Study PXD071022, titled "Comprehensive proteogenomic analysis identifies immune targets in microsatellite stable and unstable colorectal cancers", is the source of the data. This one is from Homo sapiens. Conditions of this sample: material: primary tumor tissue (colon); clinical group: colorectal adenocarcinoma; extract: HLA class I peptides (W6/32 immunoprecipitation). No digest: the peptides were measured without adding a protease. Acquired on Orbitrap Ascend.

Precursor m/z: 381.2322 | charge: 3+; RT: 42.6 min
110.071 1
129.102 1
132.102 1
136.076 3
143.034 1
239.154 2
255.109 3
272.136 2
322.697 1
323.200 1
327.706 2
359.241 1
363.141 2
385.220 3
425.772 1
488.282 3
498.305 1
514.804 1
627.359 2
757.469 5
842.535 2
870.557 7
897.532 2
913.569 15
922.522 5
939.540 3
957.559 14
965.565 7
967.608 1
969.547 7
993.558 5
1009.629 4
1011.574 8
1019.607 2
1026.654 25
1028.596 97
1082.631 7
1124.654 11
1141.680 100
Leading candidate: DRLLRERAL, 99%
Molecular formula: C48H88N18O14; Theoretical neutral mass: 1140.6727 Da; Mass error: +1.8 ppm; Explained intensity: 47%; Bonds covered: 7 of 8; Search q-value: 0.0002; Protein: E3 ubiquitin-protein ligase PDZRN3 (PDZRN3, Q9UPQ7); Protein positions: 940-948
Assigned peaks: 132.102 [y_1], 255.109 [b_2-NH3], 272.136 [b_2], 322.697 [y_5 2+], 327.706 [b_5 2+], 359.241 [y_3], 385.220 [b_3], 488.282 [y_4], 498.305 [b_4], 627.359 [y_5-NH3], 757.469 [y_6], 870.557 [y_7], 922.522 [b_7-NH3], 993.558 [b_8-NH3], 1009.629 [y_8-NH3], 1026.654 [y_8], 1141.680 [precursor]